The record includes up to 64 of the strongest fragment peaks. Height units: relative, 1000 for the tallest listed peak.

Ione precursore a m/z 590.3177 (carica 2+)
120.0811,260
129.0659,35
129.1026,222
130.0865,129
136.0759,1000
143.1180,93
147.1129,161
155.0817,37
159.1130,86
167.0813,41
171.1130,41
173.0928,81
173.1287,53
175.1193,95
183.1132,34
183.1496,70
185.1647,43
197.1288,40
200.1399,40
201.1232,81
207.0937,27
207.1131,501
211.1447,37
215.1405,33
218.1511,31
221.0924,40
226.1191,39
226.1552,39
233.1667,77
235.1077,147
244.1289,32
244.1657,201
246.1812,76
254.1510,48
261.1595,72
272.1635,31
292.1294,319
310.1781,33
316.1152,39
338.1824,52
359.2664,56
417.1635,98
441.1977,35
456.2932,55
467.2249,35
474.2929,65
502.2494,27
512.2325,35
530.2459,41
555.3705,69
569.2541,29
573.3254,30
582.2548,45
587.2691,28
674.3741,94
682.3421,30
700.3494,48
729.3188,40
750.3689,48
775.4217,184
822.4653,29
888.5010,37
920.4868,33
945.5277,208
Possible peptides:
1) AYGLTAEDIVK, confident, 99%
Chemical formula: C53H86N12O18; Calculated mass: 1178.6183 Da; Bond coverage: 8 of 10
Peak labels: 129.1026: y1-H2O; 130.0865: y1-NH3; 136.0759: imm(Y); 143.1180: int. GL-CO; 147.1129: y1; 155.0817: int. TA-H2O; 171.1130: int. GL; 173.0928: int. TA; 197.1288: int. LT-H2O; 207.1131: a2; 215.1405: int. LT; 221.0924: int. YG; 235.1077: b2; 246.1812: y2; 292.1294: b3; 316.1152: int. AED; 359.2664: y3; 417.1635: int. TAED; 474.2929: y4; 674.3741: y6; 775.4217: y7; 888.5010: y8; 945.5277: y9

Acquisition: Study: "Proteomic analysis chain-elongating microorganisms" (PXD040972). Conditions of this sample: organism: Clostridium kluyveri-dominated enrichment culture; material: cell pellet; medium: mineral medium. Enzyme used for proteolysis: trypsin. Fragmentation by HCD; spectra measured on Q Exactive.